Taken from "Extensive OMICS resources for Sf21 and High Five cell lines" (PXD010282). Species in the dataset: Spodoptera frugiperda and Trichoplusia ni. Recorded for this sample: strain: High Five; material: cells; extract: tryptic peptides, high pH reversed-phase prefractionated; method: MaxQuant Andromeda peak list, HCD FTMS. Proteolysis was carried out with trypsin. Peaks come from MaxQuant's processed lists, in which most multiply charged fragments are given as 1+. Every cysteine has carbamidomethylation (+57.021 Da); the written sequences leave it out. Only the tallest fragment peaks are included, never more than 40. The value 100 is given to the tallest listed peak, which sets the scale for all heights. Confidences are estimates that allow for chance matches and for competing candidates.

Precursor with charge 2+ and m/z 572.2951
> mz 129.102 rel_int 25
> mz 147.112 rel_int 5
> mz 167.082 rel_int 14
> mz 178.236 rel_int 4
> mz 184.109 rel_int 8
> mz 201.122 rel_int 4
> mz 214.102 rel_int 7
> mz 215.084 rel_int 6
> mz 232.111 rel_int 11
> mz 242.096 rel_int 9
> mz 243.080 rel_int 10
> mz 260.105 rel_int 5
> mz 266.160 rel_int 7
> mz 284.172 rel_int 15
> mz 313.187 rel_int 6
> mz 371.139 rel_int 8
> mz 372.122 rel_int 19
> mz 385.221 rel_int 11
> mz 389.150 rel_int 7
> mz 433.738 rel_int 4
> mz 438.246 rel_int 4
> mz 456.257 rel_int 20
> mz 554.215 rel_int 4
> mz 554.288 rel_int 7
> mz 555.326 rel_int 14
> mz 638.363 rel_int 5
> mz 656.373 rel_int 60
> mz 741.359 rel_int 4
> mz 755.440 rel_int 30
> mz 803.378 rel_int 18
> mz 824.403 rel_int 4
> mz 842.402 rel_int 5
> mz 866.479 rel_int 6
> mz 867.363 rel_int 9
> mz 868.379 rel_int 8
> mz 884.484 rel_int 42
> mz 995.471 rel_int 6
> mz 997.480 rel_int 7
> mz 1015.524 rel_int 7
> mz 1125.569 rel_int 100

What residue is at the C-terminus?
The residue is lysine (K).

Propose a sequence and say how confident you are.
1. QMEVTVATHK (0.99)

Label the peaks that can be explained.
147.112 -> y1, 284.172 -> y2, 385.221 -> y3, 456.257 -> y4, 555.326 -> y5, 656.373 -> y6, 755.440 -> y7, 884.484 -> y8, 1015.524 -> y9, 260.105 -> b2, 389.150 -> b3, 997.480 -> b9, 129.102 -> y1-H2O, 266.160 -> y2-H2O, 438.246 -> y4-H2O, 638.363 -> y6-H2O, 866.479 -> y8-H2O, 433.738 -> y8-H2O++, 242.096 -> b2-H2O, 243.080 -> b2-NH3, 371.139 -> b3-H2O, 372.122 -> b3-NH3, 741.359 -> b7-H2O, 842.402 -> b8-H2O, 232.111 -> a2, 201.122 -> internal-VT